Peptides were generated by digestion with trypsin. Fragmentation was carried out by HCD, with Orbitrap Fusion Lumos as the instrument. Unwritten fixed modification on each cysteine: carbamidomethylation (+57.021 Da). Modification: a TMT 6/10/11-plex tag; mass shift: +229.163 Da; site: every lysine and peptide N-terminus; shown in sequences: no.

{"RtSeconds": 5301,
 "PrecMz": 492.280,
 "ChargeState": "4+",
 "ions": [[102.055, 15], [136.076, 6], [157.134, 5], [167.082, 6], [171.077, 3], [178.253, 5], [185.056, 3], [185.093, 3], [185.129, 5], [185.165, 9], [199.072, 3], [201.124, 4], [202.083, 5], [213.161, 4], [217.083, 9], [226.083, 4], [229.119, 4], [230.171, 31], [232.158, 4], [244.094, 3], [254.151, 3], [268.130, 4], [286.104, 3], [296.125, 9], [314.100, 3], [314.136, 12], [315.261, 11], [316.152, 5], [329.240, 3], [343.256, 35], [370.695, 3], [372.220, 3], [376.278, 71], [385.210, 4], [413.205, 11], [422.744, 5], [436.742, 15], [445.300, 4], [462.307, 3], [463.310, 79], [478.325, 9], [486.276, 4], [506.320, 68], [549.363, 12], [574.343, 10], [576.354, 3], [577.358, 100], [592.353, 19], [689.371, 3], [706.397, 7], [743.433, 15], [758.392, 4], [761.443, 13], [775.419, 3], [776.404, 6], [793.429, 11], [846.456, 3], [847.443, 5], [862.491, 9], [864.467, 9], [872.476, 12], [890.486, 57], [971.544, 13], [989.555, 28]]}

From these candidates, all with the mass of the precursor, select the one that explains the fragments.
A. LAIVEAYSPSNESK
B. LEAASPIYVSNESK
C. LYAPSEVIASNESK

C fits best. Matched b and y ions per candidate: 8 for A, 7 for B and 13 for C.

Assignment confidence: 0.99
Peak identities: 376.278 y1; 463.310 y2; 232.158 y2²⁺; 592.353 y3; 706.397 y4; 793.429 y5; 864.467 y6; 343.256 b1; 506.320 b2; 577.358 b3; 761.443 b5; 890.486 b6; 989.555 b7; 445.300 y2-H2O; 574.343 y3-H2O; 689.371 y4-NH3; 775.419 y5-H2O; 776.404 y5-NH3; 846.456 y6-H2O; 847.443 y6-NH3; 743.433 b5-H2O; 872.476 b6-H2O; 971.544 b7-H2O; 315.261 a1; 478.325 a2; 549.363 a3; 862.491 a6; 157.134 int(IA-CO); 167.082 int(PS-H2O); 185.093 int(PS); 185.129 int(IA); 185.165 int(VI-CO); 199.072 int(SE-H2O); 201.124 int(EV-CO); 202.083 int(SN); 213.161 int(VI); 217.083 int(SE); 226.083 int(NE-H2O); 229.119 int(EV); 244.094 int(NE); 296.125 int(PSE-H2O); 314.136 int(PSE); 316.152 int(SEV); 413.205 int(PSEV); 102.055 immonium E; 136.076 immonium Y; 230.171 cleaved tag